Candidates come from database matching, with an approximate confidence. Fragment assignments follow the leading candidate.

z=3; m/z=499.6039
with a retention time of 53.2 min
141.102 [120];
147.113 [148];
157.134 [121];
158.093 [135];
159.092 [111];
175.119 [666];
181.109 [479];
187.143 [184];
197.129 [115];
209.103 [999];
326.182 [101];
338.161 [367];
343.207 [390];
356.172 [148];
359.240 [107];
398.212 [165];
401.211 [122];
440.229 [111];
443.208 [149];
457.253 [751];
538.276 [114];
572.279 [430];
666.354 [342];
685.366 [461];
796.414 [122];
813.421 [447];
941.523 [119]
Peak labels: 175.119 y1 | 343.207 y3 | 457.253 y4 | 572.279 y5 | 685.366 y6 | 813.421 y7 | 941.523 y8 | 209.103 b2 | 356.172 b3 | 443.208 b4 | 158.093 y1-17 | 326.182 y3-17 | 440.229 y4-17 | 338.161 b3-18 | 538.276 b5-18 | 398.212 b7-17^2 | 181.109 a2
Candidate: HAFSLKQLDNPAR
Confidence in the match: 99%
Elemental formula: C66H105N21O19
Monoisotopic mass: 1495.7896 Da
Error: +0.2 ppm
Species: Equus caballus
Measured neutral mass: 1495.790 Da

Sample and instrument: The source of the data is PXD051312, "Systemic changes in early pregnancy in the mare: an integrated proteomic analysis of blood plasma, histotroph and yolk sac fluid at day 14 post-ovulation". The specimen is from Equus caballus. Proteolytic enzyme: trypsin. Fragmentation was carried out by HCD.